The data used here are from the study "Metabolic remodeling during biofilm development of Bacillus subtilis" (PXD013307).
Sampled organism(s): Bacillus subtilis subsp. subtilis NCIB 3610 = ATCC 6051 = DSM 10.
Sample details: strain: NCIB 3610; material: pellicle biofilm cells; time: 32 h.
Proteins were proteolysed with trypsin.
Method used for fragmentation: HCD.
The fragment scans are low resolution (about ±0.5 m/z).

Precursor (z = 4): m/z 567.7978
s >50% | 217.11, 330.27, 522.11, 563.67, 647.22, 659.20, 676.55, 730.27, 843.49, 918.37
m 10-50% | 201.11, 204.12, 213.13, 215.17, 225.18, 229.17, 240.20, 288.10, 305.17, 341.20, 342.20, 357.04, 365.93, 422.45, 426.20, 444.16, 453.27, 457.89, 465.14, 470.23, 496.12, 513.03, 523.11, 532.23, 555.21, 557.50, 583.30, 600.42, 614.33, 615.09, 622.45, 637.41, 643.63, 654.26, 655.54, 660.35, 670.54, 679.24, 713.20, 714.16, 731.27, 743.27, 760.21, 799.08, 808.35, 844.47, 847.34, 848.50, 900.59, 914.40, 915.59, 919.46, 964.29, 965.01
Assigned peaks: {"y2 +GK": 204.12, "y3 +T": 305.17, "y4 +C[Carbamidomethyl]": 465.14, "y5 +G": 522.11, "y6 +H": 659.20, "y6(2+)": 330.27, "y7 +A": 730.27, "y9 +AI": 914.40, "y9(2+)": 457.89, "y11(2+) +AQ": 557.50, "y13(2+) +ED": 679.24, "y14(2+) +K": 743.27, "y15(2+) +E": 808.35, "y18(3+) +EIA": 643.63, "y19(3+) +V": 676.55, "y20(3+) +L": 714.16, "b3 +KLV": 341.20, "b4 +E": 470.23, "b5 +I": 583.30, "b6 +A": 654.26, "y3-17": 288.10, "y13(3+) or b4-17": 453.27, "y7-17 or b13(2+)": 713.20, "y16(2+) or y8": 843.49, "y5+i": 523.11, "y6+i": 660.35, "y7+i": 731.27, "y9+i": 915.59}
Proposed peptide: KLVEIAEKEDAQAIAHGC[Carbamidomethyl]TGK (0.99)
Mods: carbamidomethylation on C18
Calculated mass: 2267.1580 Da
Error: +1.8 ppm
Bond coverage: 16 of 20
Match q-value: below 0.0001
Protein match: Argininosuccinate synthase (argG, O34347)
Position in protein: 101-121
Precursor neutral mass: 2267.162 Da
Order taken from the database: E9-D10, A11-Q12, A13-I14, G20-K21